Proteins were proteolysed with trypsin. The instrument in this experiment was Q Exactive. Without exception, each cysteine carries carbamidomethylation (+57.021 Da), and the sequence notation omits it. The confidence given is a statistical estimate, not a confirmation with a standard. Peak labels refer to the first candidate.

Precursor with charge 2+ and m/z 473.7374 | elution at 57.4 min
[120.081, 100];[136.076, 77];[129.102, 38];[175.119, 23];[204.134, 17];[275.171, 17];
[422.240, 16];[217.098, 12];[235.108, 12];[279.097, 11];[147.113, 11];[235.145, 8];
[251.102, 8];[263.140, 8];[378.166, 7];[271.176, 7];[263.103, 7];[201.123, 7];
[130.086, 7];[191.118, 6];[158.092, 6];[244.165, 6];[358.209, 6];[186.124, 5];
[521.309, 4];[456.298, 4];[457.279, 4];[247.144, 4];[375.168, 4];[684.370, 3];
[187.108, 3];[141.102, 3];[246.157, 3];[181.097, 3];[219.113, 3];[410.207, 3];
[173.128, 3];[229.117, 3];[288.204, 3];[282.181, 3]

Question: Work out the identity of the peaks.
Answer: 120.081 [imm F], 129.102 [y1-H2O], 130.086 [y1-NH3], 136.076 [imm Y], 147.113 [y1], 186.124 [y2-H2O], 187.108 [y2-NH3], 191.118 [internal FA-CO], 204.134 [y2], 219.113 [internal FA], 235.108 [a2], 235.145 [internal YV-CO], 247.144 [internal VF], 251.102 [internal DY-CO], 263.103 [b2], 263.140 [internal YV], 275.171 [y3], 279.097 [internal DY], 378.166 [internal DYV], 410.207 [internal YVF], 422.240 [y4], 521.309 [y5], 684.370 [y6]

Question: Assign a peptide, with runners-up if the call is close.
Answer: FDYVFAGK
Assignment confidence: 99%
Could also be: none close

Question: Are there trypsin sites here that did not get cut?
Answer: Missed sites: 0.

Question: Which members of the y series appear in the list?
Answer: y1, y2, y3, y4, y5 and y6.